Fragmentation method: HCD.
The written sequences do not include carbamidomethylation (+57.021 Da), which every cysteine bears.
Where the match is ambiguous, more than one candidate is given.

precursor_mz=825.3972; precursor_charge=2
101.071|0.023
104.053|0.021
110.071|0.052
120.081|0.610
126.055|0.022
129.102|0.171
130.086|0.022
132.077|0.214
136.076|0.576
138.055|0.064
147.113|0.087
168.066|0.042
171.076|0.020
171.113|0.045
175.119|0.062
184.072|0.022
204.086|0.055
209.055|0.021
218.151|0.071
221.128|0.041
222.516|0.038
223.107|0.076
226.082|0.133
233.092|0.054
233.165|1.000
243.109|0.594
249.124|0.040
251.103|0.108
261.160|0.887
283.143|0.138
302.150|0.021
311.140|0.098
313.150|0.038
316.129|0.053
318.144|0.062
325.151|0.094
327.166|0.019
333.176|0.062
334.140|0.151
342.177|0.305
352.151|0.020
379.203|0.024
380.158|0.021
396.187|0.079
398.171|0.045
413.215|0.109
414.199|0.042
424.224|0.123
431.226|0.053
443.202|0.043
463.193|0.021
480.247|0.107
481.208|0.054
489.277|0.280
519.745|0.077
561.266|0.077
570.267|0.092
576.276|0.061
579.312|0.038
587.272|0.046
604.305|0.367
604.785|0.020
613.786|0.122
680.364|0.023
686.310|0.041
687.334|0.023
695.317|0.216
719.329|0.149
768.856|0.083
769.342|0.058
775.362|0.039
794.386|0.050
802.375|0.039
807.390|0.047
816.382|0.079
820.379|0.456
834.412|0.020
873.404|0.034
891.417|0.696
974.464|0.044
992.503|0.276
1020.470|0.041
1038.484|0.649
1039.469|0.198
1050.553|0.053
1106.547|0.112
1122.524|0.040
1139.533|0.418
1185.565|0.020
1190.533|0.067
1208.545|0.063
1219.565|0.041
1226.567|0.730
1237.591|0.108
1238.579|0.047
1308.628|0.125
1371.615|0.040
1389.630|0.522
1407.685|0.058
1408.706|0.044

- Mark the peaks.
  333.176,y3
489.277,y4
604.305,y5
719.329,y6
820.379,y7
891.417,y8
1038.484,y9
519.745,y9++
1139.533,y10
570.267,y10++
1226.567,y11
613.786,y11++
1389.630,y12
695.317,y12++
768.856,y13++
261.160,b2
424.224,b3
587.272,y5-NH3
802.375,y7-H2O
873.404,y8-H2O
1020.470,y9-H2O
561.266,y10-H2O++
1208.545,y11-H2O
604.785,y11-H2O++
1371.615,y12-H2O
686.310,y12-H2O++
233.165,a2
816.382,prec-H2O++
221.128,internal TF-CO
223.107,internal YS-CO
233.092,internal YS-H2O
249.124,internal TF
251.103,internal YS
283.143,internal FY-CO
311.140,internal FY
334.140,internal YST-H2O
352.151,internal YST
380.158,internal FYS-H2O
398.171,internal FYS
120.081,immonium F
136.076,immonium Y

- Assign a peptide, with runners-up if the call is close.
  LFYSTFATDDRKEG (0.99)

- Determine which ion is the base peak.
  m/z 233.165 corresponds to a2, i.e. the first 2 residues (LF), charge 1+, minus CO.

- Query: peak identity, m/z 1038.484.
  The identity of the m/z 1038.484 peak is y9: the last 9 residues (FATDDRKEG), charge 1+.

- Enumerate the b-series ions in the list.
  b2 and b3.

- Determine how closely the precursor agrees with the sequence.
  Theoretical m/z = 825.3939, thus error = +4.0 ppm.